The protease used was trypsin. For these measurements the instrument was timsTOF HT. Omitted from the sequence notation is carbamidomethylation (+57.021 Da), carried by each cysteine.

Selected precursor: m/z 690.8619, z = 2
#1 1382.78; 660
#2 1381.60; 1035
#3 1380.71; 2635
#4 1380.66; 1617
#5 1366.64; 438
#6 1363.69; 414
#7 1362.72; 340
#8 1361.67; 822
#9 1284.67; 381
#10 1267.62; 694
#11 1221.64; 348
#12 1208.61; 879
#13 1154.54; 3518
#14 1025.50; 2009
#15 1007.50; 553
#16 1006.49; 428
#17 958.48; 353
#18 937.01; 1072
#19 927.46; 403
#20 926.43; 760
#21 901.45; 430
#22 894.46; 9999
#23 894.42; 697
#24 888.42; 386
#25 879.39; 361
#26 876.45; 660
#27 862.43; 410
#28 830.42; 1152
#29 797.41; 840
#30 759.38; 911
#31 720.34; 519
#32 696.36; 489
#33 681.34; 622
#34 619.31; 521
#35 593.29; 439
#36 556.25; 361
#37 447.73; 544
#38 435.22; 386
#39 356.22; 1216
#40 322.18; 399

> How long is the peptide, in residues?
A total of 12 residues.

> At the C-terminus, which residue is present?
Lysine, i.e. K.

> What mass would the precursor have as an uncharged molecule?
Take the m/z, subtract 1.00728, multiply what remains by 2, and you get 1379.709 Da.

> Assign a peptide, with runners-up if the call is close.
{"IIEMPTSGYIEK": "99%"}

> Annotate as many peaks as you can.
b3 (356.22), y8^2 (447.73), internal-PTSGYI (619.31), y6 (696.36), y7 (797.41), y8-H2O (876.45), y8 (894.46), y9 (1025.50), y10 (1154.54), y11 (1267.62), p (1380.71)

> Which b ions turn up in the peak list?
b3.